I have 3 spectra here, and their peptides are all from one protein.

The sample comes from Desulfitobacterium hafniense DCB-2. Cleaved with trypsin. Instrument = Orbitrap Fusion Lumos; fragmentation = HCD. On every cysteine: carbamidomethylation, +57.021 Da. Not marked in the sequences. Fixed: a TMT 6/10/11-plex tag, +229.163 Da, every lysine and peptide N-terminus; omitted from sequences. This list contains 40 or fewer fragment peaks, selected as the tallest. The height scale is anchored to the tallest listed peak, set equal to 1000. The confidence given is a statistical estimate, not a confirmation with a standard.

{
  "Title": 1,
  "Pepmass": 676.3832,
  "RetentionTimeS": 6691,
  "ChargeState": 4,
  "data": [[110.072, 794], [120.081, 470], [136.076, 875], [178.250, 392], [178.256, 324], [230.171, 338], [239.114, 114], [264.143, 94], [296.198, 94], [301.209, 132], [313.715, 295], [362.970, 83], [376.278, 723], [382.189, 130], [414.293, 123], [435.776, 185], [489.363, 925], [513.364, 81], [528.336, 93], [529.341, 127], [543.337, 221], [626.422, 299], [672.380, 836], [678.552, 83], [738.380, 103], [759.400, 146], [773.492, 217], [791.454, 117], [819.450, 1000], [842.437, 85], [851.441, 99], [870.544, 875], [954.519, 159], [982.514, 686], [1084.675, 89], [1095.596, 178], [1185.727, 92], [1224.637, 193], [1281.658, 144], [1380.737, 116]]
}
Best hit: ALEEFYIEGVHTTIPFHLK
Assignment confidence: near certain
Assigned peaks: Imm-H 110.072; Imm-F 120.081; Imm-Y 136.076; tag ion 230.171; internal HT 239.114; b1 301.209; y3++ 313.715; y1 376.278; internal PFH 382.189; b2 414.293; y5++ 435.776; y2 489.363; b3 543.337; y3 626.422; b4 672.380; b11++ 759.400; y4 773.492; a5 791.454; b5 819.450; b13-H2O++ 851.441; y5 870.544; a6 954.519; b6 982.514; y7 1084.675; b7 1095.596; y8 1185.727; b8 1224.637; b9 1281.658; b10 1380.737

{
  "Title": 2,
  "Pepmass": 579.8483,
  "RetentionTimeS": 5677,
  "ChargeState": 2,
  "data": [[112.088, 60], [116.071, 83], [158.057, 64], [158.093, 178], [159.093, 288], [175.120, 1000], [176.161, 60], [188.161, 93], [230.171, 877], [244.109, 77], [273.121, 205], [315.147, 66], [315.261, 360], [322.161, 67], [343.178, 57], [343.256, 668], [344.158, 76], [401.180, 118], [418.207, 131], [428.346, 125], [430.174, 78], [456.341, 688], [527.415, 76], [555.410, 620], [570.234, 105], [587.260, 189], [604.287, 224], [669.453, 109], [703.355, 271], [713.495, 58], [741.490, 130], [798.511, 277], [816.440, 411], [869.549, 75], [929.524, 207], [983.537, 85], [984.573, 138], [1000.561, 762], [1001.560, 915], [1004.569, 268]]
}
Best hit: LIVWGADR
Assignment confidence: near certain
Assigned peaks: Imm-R-NH3 112.088; y1-NH3 158.093; Imm-W 159.093; y1 175.120; tag ion 230.171; internal WG 244.109; y2-NH3 273.121; internal WGA 315.147; a1 315.261; internal VWG 343.178; b1 343.256; y3-NH3 344.158; y4-NH3 401.180; y4 418.207; a2 428.346; internal WGAD 430.174; b2 456.341; a3 527.415; b3 555.410; y5-NH3 587.260; y5 604.287; y6 703.355; a4 713.495; b4 741.490; b5 798.511; y7 816.440; b6 869.549; b7 984.573

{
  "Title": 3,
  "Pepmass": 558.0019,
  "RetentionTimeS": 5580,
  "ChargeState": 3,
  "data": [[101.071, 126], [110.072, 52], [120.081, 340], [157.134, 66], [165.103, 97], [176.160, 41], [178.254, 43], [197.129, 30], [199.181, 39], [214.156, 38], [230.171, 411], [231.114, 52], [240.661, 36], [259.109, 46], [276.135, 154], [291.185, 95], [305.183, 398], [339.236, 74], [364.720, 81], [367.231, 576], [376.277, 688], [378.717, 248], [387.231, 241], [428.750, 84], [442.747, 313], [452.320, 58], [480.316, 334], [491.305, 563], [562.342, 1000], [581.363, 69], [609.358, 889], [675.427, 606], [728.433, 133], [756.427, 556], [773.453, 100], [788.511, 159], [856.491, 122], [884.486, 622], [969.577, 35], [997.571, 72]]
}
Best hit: HIEFQILADK
Assignment confidence: near certain
Assigned peaks: Imm-Q 101.071; Imm-H 110.072; Imm-F 120.081; tag ion 230.171; b2++ 240.661; internal FQ 276.135; b3++ 305.183; a1 339.236; b1 367.231; y1 376.277; b4++ 378.717; b5++ 442.747; a2 452.320; b2 480.316; y2 491.305; y3 562.342; a3 581.363; b3 609.358; y4 675.427; a4 728.433; b4 756.427; y5 788.511; a5 856.491; b5 884.486; a6 969.577; b6 997.571

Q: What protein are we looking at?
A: Biotin carboxylase (Dhaf_3507, B8FQ64).

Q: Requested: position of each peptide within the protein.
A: HIEFQILADK (208-217), LIVWGADR (389-396), ALEEFYIEGVHTTIPFHLK (406-424).

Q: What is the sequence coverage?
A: The protein has 448 residues and they cover 37 of them (8%).